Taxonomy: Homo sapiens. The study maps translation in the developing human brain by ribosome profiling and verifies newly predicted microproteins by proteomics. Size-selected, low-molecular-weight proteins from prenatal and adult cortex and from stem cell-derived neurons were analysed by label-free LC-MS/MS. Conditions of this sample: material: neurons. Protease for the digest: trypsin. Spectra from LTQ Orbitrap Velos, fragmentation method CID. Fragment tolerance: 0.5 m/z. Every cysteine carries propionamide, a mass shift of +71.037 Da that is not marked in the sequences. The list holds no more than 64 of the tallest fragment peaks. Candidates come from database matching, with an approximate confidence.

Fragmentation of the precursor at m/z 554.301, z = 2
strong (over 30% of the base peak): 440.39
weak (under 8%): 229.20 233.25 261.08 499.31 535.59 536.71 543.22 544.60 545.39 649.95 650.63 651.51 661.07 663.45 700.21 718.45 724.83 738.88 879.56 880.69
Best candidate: VEPPWPLNR (confidence 0.25)
Fragment annotation: y_7 = 879.56, y_7²⁺ = 440.39, y_7 M+1 = 880.69